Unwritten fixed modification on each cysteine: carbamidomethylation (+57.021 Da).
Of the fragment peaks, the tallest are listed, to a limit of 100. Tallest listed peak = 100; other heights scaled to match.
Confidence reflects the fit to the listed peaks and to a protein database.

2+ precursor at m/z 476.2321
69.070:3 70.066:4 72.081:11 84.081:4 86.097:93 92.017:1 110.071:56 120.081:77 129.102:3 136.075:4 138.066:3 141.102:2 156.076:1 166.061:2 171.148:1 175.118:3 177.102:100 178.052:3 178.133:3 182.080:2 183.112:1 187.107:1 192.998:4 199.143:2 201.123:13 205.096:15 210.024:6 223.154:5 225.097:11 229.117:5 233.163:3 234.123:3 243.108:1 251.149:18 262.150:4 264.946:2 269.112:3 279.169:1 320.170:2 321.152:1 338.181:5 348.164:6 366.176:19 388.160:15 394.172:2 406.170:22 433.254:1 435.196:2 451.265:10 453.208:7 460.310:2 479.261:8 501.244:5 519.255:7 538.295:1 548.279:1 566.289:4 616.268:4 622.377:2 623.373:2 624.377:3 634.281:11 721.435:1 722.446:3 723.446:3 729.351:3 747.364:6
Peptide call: GFIDLHSY, firm
Chemical formula: C45H62N10O13; Mass error: -0.1 ppm; Explained intensity: 81%; Backbone bonds with an ion: 6 of 7; Source protein: Carboxypeptidase A4 (CPA4, Q9UI42); Position in protein: 303-310; Species: Homo sapiens; Measured neutral mass: 950.450 Da; Termini: one end was not made by the enzyme
Assigned peaks: 177.102 = a2+; 86.097 = imm(L/I); 120.081 = imm(F); 110.071 = imm(H); 406.170 = y3+; 366.176 = internal-DLH; 251.149 = internal-LH; 205.096 = b2+; 388.160 = y3-H2O+; 201.123 = internal-ID-CO; 634.281 = y5+; 225.097 = internal-HS; 479.261 = internal-IDLH; 519.255 = y4+; 453.208 = internal-DLHS; 747.364 = y6+; 229.117 = internal-ID; 501.244 = y4-H2O+; 338.181 = internal-LHS; 223.154 = internal-LH-CO; 616.268 = y5-H2O+; 136.075 = imm(Y); 269.112 = y2+; 729.351 = y6-H2O+; 320.170 = internal-LHS-H2O; 182.080 = y1+

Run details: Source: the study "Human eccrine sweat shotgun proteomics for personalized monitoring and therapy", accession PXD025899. This sample is of Homo sapiens origin. Sample conditions: material: eccrine sweat; clinical group: healthy. Cleaved with trypsin. Instrument used: Q Exactive Plus. Processing: isotope clusters collapsed and converted to charge 1; other peaks left as measured.